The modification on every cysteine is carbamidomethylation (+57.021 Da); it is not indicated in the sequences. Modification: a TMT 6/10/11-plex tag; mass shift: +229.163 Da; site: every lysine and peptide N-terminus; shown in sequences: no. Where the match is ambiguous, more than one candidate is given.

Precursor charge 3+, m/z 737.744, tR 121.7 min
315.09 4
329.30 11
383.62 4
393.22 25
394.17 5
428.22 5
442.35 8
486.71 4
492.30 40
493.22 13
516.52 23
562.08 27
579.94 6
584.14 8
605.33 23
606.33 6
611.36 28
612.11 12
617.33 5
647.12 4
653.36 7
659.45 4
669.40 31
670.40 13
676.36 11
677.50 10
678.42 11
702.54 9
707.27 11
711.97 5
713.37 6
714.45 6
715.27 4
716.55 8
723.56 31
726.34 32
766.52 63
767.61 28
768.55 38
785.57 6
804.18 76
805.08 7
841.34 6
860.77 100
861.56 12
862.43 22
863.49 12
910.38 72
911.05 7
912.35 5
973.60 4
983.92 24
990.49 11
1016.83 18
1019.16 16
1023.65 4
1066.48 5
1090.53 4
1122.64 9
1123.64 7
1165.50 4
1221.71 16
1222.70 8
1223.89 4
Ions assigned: 329.30 -> b1 | 393.22 -> y3 | 394.17 -> y3+i | 442.35 -> b2 | 486.71 -> y9-H2O(2+) | 492.30 -> y4 | 493.22 -> y4+i | 605.33 -> y5 | 606.33 -> y5+i | 611.36 -> b9(2+) | 653.36 -> b4 | 676.36 -> y6 | 723.56 -> y13(2+) | 766.52 -> b5 | 767.61 -> b5+i | 768.55 -> b12(2+) | 804.18 -> b13(2+) | 860.77 -> b14(2+) | 862.43 -> y8 | 910.38 -> b15(2+) | 983.92 -> b16(2+) | 990.49 -> y9 | 1019.16 -> b17(2+) | 1023.65 -> b7 | 1122.64 -> b8 | 1123.64 -> b8+i | 1221.71 -> b9 | 1222.70 -> b9+i
Peptide call: VLPNLPCVVQEGAIVM(+15.99)AR [confident, 99%]
Matched intensity: 67%
Cleavages seen: 14 of 17
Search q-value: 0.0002
Protein match: Pyrroline-5-carboxylate reductase 3 (PYCR3, Q53H96)
Residues the ladder does not order: P3-N4, P6-C7, E11-G12

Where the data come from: Sample from Homo sapiens. Conditions of this sample: fraction: 17. The digest was prepared with trypsin. Spectra were acquired by CID fragmentation; the instrument was Orbitrap Fusion Lumos. MS2 resolution: low (0.5 m/z tolerance).